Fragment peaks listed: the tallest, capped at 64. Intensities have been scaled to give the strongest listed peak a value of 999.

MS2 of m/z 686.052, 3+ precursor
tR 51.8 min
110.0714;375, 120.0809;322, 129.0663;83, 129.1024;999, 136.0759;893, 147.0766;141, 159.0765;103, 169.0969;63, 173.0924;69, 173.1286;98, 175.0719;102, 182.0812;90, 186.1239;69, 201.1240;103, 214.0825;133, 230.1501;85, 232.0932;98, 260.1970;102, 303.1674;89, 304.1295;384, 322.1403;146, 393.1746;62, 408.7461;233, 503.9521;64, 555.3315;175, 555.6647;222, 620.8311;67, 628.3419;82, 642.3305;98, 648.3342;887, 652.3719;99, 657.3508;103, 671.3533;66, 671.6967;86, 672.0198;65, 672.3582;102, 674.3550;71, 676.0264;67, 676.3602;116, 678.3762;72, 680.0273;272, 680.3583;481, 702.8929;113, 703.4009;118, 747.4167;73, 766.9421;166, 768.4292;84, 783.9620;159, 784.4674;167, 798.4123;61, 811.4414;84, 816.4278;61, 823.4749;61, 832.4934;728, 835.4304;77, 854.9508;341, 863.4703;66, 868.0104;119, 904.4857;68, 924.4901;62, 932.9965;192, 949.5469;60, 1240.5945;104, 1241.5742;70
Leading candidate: GTYAPPEVPRSKALEVTKL
How sure: probable
Formula: C93H154N24O28; Theoretical neutral mass: 2055.1364 Da; Explained intensity: 28%; Cleavages seen: 6 of 18; Organism: Homo sapiens; Measured neutral mass: 2055.134 Da
Ions assigned: 260.1970 y2; 783.9620 y14++; 832.4934 y15++; 868.0104 y16++; 949.5469 y17++; 159.0765 b2; 322.1403 b3; 393.1746 b4; 642.3305 b12++; 823.4749 y15-H2O++; 304.1295 b3-H2O; 136.0759 immonium Y; 784.4674 y14++ isotope

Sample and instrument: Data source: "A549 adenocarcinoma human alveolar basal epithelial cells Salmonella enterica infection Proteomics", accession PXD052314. Species listed for the study: Escherichia coli and Homo sapiens. Experimental condition: strain: A549; material: cells. These are peptides measured without any protease digest. Spectra were recorded on Orbitrap Exploris 480 using HCD fragmentation.